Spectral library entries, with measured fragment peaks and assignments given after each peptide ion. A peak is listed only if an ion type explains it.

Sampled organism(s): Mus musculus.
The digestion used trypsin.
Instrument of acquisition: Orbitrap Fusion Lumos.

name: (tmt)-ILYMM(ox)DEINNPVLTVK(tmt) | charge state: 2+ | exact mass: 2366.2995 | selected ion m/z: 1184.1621
         No.  mass/charge     height %   annotation
===================================================
           1       136.08            7       imm. Y
           2       169.13            8 PV-CO internal
           3       197.13           10  PV internal
           4       230.17          100  cleaved tag
           5       315.26           31           a1
           6       343.26           55           b1
           7       376.28           39           y1
           8       428.34            4           a2
           9       456.34           53           b2
          10       475.34           18           y2
          11       576.39           23           y3
          12       591.41           13           a3
          13       619.40           28           b3
          14       689.48           18           y4
          15       750.45            7           b4
          16       788.55            4           y5
          17       885.60           23           y6
          18       948.51           23     b6-CH4SO
          19      1012.50            4           b6
          20      1077.55           17     b7-CH4SO
          21      1141.55            5           b7
          22      1142.56            6       b7 13C
Chance of being right: 98%

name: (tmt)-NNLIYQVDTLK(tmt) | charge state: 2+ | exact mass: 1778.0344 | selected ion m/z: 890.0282
         No.  mass/charge     height %   annotation
===================================================
           1       136.08            9       imm. Y
           2       230.17          100  cleaved tag
           3       316.22            9           a1
           4       344.21           26           b1
           5       376.28           37           y1
           6       430.26           17           a2
           7       458.26           61           b2
           8       489.36           11           y2
           9       543.35           38           a3
          10       571.34           61           b3
          11       590.41           29           y3
          12       656.43           10           a4
          13       684.43           32           b4
          14       705.43           11           y4
          15       804.50            9           y5
          16       847.49           16           b5
          17       932.56            6           y6
          18       975.55           10           b6
          19      1095.63           10           y7
Chance of being right: 99%

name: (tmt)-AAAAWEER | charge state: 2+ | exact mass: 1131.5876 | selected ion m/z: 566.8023
         No.  mass/charge     height %   annotation
===================================================
           1       158.09           27       y1-NH3
           2       159.09           30       imm. W
           3       175.12          100           y1
           4       230.17           85  cleaved tag
           5       273.21           14           a1
           6       287.14           10       y2-NH3
           7       301.21           19           b1
           8       304.16           50           y2
           9       372.25           18           b2
          10       443.28           36           b3
          11       514.32           67           b4
          12       672.40           10           a5
          13       700.40           22           b5
          14       829.44           18           b6
          15       832.40           15           y7
Chance of being right: 99%